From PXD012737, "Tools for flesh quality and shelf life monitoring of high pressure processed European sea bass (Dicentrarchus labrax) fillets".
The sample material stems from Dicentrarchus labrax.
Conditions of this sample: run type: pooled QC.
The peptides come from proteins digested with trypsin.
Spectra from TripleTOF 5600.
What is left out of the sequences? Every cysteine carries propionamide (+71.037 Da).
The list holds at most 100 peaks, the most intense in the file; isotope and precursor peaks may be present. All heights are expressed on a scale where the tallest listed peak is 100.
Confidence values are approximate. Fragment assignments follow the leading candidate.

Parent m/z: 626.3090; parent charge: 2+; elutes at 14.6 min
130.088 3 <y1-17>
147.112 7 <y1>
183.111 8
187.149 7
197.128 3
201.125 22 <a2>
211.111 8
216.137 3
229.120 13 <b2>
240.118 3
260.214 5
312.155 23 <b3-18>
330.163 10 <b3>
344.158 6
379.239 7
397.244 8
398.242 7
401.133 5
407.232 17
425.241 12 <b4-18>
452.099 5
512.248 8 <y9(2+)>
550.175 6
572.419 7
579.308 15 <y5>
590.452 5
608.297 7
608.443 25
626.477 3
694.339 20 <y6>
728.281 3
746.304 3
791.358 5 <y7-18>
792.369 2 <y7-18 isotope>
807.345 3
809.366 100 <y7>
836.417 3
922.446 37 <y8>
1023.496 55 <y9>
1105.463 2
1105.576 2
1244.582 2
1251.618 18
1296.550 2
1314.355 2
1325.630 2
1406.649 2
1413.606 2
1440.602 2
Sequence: EVTIDDTSMIK - 99%
Modifications: none
Molecular formula: C52H90N12O21S
Calculated mass: 1250.6064 Da
Bond coverage: 6 of 10
Protein: Titin (A0A8P4FY84)
Residues: 4720-4730
Species: Dicentrarchus labrax
Measured neutral mass: 1250.603 Da
Order not shown by the fragments: E1-V2, T7-I10